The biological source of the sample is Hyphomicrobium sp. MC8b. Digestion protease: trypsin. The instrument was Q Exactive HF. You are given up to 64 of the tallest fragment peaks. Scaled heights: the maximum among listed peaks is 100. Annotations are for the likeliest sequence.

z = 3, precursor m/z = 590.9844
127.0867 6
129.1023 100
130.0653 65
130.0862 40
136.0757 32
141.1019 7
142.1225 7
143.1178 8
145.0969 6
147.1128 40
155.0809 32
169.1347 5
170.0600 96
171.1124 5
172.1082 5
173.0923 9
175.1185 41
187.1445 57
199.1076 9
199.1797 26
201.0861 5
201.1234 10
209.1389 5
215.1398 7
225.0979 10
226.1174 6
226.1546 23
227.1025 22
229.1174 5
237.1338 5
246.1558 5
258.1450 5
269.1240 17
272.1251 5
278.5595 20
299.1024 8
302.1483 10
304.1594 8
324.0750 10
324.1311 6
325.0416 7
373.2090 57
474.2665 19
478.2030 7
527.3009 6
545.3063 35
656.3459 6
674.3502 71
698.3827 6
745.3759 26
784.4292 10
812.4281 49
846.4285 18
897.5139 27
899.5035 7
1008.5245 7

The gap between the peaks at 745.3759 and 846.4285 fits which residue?
A residue mass of 101.0477, that of threonine (T), matches the observed gap of 101.0526.

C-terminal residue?
R (arginine).

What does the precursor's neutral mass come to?
1769.931 Da, calculated as (m/z − 1.00728) × 3.

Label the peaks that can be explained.
175.1185: y1 +R, 304.1594: y2 +E, 474.2665: y4 +AV, 545.3063: y5 +A, 674.3502: y6 +E, 745.3759: y7 +A, 846.4285: y8 +T, 698.3827: b6, 812.4281: b8 +GG, 527.3009: y5-H2O, 656.3459: y6-H2O, 127.0867: b2-NH3 2+, 784.4292: a8, 272.1251: internal AEA

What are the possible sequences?
LREAVEGGLTAEAAVER
Probability correct: 99%
Not ruled out: n/a

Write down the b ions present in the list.
b6 and b8.

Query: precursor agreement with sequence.
The computed m/z is 590.9830; the error is therefore +2.4 ppm.

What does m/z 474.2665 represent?
m/z 474.2665: y4, the last 4 residues (AVER), charge 1+.